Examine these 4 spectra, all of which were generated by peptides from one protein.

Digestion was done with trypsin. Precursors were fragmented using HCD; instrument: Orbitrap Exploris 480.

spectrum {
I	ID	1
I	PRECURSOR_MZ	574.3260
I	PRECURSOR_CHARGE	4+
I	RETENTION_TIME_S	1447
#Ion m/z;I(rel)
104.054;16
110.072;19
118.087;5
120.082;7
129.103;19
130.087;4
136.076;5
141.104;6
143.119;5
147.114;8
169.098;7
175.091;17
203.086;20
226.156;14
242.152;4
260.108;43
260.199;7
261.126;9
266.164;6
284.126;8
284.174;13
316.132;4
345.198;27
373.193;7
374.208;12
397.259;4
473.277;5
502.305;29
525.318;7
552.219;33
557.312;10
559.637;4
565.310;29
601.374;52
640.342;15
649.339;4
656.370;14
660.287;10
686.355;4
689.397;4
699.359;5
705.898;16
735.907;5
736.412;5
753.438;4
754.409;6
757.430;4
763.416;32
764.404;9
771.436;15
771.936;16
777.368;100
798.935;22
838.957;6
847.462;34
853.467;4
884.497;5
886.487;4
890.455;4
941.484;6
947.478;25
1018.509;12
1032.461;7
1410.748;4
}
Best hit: KPYLVPADVYRPAAIDQLHK
Certainty: 99%
Matched peaks: 147.114 y1 +K | 284.174 y2 +H | 397.259 y3 +L | 525.318 y4 +Q | 640.342 y5 +D | 753.438 y6 +I | 656.370 y11^2+ | 705.898 y12^2+ +V | 763.416 y13^2+ +D | 798.935 y14^2+ +A | 847.462 y15^2+ +P | 565.310 y15^3+ | 226.156 b2 +KP | 502.305 b4 +YL | 601.374 b5 +V | 884.497 b8 +PAD | 735.907 b13^2+ | 771.436 b14^2+ +A | 129.103 y1-H2O | 130.087 y1-NH3 | 266.164 y2-H2O | 736.412 y6-NH3 | 754.409 y13-H2O^2+ | 838.957 y15-NH3^2+ | 141.104 internal PA-CO | 169.098 internal PA | 242.152 internal QL | 261.126 internal PY | 284.126 internal PAD | 374.208 internal PYL | 473.277 internal PYLV | 110.072 immonium H | 136.076 immonium Y | 771.936 b14^2+ iso1

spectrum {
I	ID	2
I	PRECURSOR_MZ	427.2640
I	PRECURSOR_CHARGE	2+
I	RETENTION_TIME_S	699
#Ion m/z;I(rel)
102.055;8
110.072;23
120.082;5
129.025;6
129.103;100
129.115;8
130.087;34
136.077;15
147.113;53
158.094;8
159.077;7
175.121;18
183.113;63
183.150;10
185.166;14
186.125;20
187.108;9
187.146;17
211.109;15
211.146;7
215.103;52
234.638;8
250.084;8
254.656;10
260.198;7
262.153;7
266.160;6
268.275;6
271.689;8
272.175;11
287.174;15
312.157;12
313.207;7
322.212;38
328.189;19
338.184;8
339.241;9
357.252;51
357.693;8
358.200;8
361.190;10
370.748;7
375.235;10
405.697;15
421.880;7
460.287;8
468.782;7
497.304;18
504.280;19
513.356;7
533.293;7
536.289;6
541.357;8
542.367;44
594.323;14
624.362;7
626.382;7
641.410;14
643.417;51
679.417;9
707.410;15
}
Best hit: (pyro)-QVTGKPIK
Certainty: 98%
Matched peaks: 147.113 y1 +K | 260.198 y2 +I | 357.252 y3 +P | 542.367 y5 +GK | 271.689 y5^2+ | 643.417 y6 +T | 322.212 y6^2+ | 211.109 b2 +(pyro)-QV | 312.157 b3 +T | 594.323 b6 +GKP | 707.410 b7 +I | 129.103 y1-H2O | 130.087 y1-NH3 | 339.241 y3-H2O | 313.207 y6-H2O^2+ | 183.113 a2 | 679.417 a7 | 159.077 internal TG | 183.150 internal PI-CO | 186.125 internal GK | 211.146 internal PI | 287.174 internal TGK

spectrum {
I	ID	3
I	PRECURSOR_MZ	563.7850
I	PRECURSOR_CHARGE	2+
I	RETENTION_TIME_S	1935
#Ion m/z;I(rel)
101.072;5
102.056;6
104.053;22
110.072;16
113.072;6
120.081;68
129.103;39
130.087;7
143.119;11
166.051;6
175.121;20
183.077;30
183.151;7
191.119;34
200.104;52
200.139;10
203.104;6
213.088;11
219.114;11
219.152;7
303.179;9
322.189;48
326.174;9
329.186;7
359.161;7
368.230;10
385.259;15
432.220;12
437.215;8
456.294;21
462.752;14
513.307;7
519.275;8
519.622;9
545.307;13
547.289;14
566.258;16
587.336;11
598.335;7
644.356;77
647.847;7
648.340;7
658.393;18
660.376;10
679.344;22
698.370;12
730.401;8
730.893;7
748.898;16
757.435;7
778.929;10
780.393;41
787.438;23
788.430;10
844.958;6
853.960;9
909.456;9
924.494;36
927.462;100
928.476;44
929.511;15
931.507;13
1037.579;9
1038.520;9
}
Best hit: AQFTLEDFR
Certainty: 99%
Matched peaks: 175.121 y1 +R | 322.189 y2 +F | 437.215 y3 +D | 566.258 y4 +E | 679.344 y5 +L | 780.393 y6 +T | 927.462 y7 +F | 200.104 b2 +AQ | 909.456 y7-H2O | 183.077 b2-NH3 | 101.072 immonium Q | 102.056 immonium E | 120.081 immonium F
Another precursor seems to contribute: AFAKEPLTTEQIHELLEAGR, 4+, precursor 564.06. Ions: 219.114 b2 | 303.179 y3 | 432.220 y4 | 545.307 y5 | 547.289 b5 | 658.393 y6 | 787.438 y7 | 924.494 y8 | 1037.579 y9

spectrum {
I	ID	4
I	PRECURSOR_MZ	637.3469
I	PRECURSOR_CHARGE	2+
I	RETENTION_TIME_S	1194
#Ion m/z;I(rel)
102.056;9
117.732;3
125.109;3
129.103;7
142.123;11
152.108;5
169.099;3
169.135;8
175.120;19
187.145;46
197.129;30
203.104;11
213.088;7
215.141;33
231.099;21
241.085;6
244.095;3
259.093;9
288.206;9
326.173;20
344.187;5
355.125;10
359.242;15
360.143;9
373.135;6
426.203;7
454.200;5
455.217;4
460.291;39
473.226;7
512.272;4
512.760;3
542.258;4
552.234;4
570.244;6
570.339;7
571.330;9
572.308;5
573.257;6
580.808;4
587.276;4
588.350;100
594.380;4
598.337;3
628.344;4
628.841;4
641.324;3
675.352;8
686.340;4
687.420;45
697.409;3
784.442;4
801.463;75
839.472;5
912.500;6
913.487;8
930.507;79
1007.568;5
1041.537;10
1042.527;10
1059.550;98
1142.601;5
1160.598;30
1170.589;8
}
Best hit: LTEENVQTALR
Certainty: 99%
Matched peaks: 175.120 y1 +R | 288.206 y2 +L | 359.242 y3 +A | 460.291 y4 +T | 588.350 y5 +Q | 687.420 y6 +V | 801.463 y7 +N | 930.507 y8 +E | 1059.550 y9 +E | 1160.598 y10 +T | 580.808 y10^2+ | 215.141 b2 +LT | 344.187 b3 +E | 473.226 b4 +E | 587.276 b5 +N | 686.340 b6 +V | 570.339 y5-H2O | 784.442 y7-NH3 | 912.500 y8-H2O | 913.487 y8-NH3 | 1041.537 y9-H2O | 1042.527 y9-NH3 | 197.129 b2-H2O | 326.173 b3-H2O | 455.217 b4-H2O | 570.244 b5-NH3 | 187.145 a2 | 628.344 p-H2O^2+ | 203.104 internal TE-CO | 213.088 internal TE-H2O | 231.099 internal TE | 241.085 internal EE-H2O | 244.095 internal EN | 259.093 internal EE | 355.125 internal EEN-H2O | 360.143 internal TEE | 373.135 internal EEN | 102.056 immonium E | 628.841 p-H2O^2+ iso1

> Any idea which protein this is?
Signal recognition particle protein (ffh, A0A4P6HYX9, Solidesulfovibrio carbinolicus).

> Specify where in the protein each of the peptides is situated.
LTEENVQTALR (22-32), KPYLVPADVYRPAAIDQLHK (130-149), QVTGKPIK (263-270), AQFTLEDFR (325-333).

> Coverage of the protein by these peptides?
Sequence coverage: 48/508 residues, 9%.